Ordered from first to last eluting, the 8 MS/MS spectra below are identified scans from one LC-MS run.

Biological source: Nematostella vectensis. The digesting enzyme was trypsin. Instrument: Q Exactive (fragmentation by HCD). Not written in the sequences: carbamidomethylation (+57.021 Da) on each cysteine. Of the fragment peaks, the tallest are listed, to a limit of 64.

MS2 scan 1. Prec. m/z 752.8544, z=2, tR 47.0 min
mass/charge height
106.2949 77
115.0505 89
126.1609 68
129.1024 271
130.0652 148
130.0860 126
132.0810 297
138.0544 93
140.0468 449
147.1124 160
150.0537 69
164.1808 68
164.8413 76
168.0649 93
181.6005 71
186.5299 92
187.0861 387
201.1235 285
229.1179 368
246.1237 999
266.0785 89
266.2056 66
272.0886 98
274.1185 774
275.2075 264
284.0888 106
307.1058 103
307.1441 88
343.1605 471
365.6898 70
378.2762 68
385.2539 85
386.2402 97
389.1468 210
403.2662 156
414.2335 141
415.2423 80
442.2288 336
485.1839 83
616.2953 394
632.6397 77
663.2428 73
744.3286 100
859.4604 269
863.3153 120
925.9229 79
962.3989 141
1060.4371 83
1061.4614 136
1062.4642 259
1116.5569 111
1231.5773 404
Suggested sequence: SWDEQNNEVQKK (secure)
Precursor error: -0.8 ppm
Observed mass: 1503.694 Da
Explained peaks:
- y1-H2O, 129.1024
- y1-NH3, 130.0860
- y1, 147.1124
- int EV-CO, 201.1235
- int EV, 229.1179
- a2, 246.1237
- b2, 274.1185
- y2, 275.2075
- int NEV, 343.1605
- y3-H2O, 385.2539
- y3-NH3, 386.2402
- b3, 389.1468
- y3, 403.2662
- y10++, 616.2953
- parent-NH3++, 744.3286
- y7, 859.4604
- y9, 1116.5569
- y10, 1231.5773

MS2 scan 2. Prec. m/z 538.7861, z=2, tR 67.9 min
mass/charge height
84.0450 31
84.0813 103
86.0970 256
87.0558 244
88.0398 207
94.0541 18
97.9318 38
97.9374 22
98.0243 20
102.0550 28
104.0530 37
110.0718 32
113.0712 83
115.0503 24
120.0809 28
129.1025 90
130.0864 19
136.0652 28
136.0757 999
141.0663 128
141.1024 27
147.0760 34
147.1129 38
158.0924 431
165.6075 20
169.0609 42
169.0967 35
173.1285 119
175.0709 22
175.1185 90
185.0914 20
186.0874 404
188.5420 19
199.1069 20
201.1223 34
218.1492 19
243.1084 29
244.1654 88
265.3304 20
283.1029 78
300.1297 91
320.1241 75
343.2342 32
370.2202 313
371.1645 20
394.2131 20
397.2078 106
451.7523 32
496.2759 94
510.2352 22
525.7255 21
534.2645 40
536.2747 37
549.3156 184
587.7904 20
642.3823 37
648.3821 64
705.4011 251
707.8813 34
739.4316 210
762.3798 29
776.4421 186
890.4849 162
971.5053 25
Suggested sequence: NANAGVFNLR via the M+1 peak (probable); SSYPAIDVPK (outside chance)
Observed mass: 1075.558 Da (M+1 peak)
Explained peaks for the leading candidate:
- imm(L/I), 86.0970
- a1, 87.0558
- imm(F), 120.0809
- a2, 158.0924
- b2-NH3, 169.0609
- y1, 175.1185
- b2, 186.0874
- int NAG, 243.1084
- b3-NH3, 283.1029
- b3, 300.1297
- b4, 371.1645
- b6-NH3, 510.2352
- y4, 549.3156
- y5, 648.3821
- y6, 705.4011
- y7, 776.4421
- y8, 890.4849

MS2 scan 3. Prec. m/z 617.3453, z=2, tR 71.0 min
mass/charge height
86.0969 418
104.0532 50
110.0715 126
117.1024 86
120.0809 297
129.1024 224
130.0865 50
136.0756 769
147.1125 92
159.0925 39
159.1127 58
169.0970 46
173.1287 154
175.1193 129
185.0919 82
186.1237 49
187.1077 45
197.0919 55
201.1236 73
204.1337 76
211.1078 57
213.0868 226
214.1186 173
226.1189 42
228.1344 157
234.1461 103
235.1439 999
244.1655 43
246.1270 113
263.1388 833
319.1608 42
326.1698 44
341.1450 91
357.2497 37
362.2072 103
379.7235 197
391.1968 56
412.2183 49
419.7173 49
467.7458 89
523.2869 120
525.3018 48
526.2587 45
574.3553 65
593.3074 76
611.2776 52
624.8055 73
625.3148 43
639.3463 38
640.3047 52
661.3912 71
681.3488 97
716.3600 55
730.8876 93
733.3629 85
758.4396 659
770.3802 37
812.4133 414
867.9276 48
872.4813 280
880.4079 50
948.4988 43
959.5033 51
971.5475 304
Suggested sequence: YVVNPSGGLISK (secure)
Precursor error: -0.4 ppm
Observed mass: 1232.676 Da
Explained peaks:
- imm(L/I), 86.0969
- y1-H2O, 129.1024
- y1-NH3, 130.0865
- imm(Y), 136.0756
- y1, 147.1125
- int IS-CO, 173.1287
- int PS, 185.0919
- int VN-CO, 186.1237
- int IS, 201.1236
- int VN, 214.1186
- int GGL, 228.1344
- y2, 234.1461
- a2, 235.1439
- b2, 263.1388
- b3, 362.2072
- y8++, 379.7235
- int PSGGL, 412.2183
- int PSGGLI, 525.3018
- y6, 574.3553
- y7, 661.3912
- y8, 758.4396
- y9, 872.4813
- y10, 971.5475

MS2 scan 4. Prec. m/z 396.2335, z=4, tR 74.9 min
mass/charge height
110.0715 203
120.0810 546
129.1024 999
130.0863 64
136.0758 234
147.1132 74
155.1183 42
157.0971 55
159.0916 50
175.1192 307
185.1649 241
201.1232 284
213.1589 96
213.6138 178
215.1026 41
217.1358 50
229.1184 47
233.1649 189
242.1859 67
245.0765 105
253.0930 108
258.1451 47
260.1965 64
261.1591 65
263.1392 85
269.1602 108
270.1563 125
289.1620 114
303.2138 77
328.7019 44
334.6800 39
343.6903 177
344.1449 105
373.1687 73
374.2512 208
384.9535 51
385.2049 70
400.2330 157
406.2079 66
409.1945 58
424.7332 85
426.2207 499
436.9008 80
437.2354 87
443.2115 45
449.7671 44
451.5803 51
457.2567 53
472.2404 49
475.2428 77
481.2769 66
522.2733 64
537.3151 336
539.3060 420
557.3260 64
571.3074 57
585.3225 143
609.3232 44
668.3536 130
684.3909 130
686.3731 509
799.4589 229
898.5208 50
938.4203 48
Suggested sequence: VLKEDVVLFIHNR (secure)
Precursor error: +0.7 ppm
Observed mass: 1580.905 Da
Explained peaks:
- imm(H), 110.0715
- imm(F), 120.0810
- y1, 175.1192
- a2, 185.1649
- b2, 213.1589
- y3++, 213.6138
- int DV, 215.1026
- int LF-CO, 233.1649
- int LK, 242.1859
- int ED, 245.0765
- int KE, 258.1451
- int LF, 261.1591
- y4++, 270.1563
- y2, 289.1620
- y5++, 343.6903
- int EDV, 344.1449
- int KED, 373.1687
- y6++, 400.2330
- y3-NH3, 409.1945
- y3, 426.2207
- int EDVV, 443.2115
- y7++, 449.7671
- y11+++, 457.2567
- int KEDV, 472.2404
- y4-NH3, 522.2733
- y4, 539.3060
- a5, 557.3260
- b5, 585.3225
- b6, 684.3909
- y5, 686.3731
- y6, 799.4589
- y7, 898.5208

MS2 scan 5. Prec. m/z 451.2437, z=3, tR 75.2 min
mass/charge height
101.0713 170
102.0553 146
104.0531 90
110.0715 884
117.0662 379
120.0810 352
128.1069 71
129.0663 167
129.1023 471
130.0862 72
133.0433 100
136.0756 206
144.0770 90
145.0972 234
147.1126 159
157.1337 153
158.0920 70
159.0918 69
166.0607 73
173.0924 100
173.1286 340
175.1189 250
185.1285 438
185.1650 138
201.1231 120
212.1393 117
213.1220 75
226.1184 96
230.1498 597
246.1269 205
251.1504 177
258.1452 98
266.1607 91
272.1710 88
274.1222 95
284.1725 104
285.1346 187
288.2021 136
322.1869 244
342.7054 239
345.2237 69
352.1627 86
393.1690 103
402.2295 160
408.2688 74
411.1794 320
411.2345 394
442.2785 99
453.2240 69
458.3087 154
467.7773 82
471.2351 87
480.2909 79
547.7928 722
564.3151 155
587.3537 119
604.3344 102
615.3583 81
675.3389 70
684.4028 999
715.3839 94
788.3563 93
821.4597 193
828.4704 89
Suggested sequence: TAVDHLCIGIPR (probable)
Precursor error: +1.1 ppm
Observed mass: 1350.709 Da
Explained peaks:
- imm(H), 110.0715
- imm(C(cam)), 133.0433
- a2, 145.0972
- y1-NH3, 158.0920
- b2, 173.0924
- y1, 175.1189
- y2, 272.1710
- y4, 442.2785
- y6, 715.3839
- y7, 828.4704

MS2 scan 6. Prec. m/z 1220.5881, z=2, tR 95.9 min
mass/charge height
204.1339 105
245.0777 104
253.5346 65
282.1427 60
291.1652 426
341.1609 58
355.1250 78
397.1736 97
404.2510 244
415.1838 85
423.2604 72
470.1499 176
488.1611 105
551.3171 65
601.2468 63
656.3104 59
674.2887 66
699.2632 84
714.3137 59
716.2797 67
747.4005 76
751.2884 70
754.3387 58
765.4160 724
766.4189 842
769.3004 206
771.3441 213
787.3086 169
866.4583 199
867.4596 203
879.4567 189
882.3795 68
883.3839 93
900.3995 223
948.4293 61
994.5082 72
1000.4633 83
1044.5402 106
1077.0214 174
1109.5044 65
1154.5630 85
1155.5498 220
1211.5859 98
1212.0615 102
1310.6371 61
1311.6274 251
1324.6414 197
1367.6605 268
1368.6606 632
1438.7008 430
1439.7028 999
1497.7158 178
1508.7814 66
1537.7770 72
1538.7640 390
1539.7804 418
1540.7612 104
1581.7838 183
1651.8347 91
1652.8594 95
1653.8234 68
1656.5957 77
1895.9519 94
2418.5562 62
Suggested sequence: WTAWSNLGSISKDDAQEQYIK (probable)
Precursor error: -3.7 ppm
Observed mass: 2439.162 Da
Explained peaks:
- b3-H2O, 341.1609
- y3, 423.2604
- y4, 551.3171
- y7, 879.4567
- b18-H2O++, 1000.4633
- y19++, 1077.0214
- y9, 1109.5044
- parent-H2O++, 1211.5859
- parent-NH3++, 1212.0615
- y11, 1324.6414
- y14, 1581.7838
- y17, 1895.9519

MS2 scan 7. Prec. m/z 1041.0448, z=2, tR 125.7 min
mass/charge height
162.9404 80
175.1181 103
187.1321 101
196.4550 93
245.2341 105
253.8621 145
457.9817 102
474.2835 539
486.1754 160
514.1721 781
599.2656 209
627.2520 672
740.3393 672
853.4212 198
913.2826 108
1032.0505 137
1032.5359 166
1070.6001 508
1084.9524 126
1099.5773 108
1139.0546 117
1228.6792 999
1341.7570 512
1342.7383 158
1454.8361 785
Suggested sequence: CTDHIIIGTPGTLLDWIR (probable)
Precursor error: -1.2 ppm
Observed mass: 2080.075 Da
Explained peaks:
- y1, 175.1181
- y3, 474.2835
- a4, 486.1754
- b4, 514.1721
- b5, 627.2520
- b6, 740.3393
- b7, 853.4212
- parent-H2O++, 1032.0505
- parent-NH3++, 1032.5359
- y9, 1070.6001
- y11, 1228.6792
- y12, 1341.7570
- y13, 1454.8361

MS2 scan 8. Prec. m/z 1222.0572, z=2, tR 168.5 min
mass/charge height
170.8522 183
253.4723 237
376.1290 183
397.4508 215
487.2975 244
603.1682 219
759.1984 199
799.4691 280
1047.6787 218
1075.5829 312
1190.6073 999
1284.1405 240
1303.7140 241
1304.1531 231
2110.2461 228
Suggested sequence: CNTEDYDELIDEFIQAALQR (probable)
Precursor error: -0.4 ppm
Observed mass: 2442.100 Da
Explained peaks:
- b3, 376.1290
- y4, 487.2975
- b5-NH3, 603.1682
- y7, 799.4691
- y9, 1075.5829
- y10, 1190.6073
- y11, 1303.7140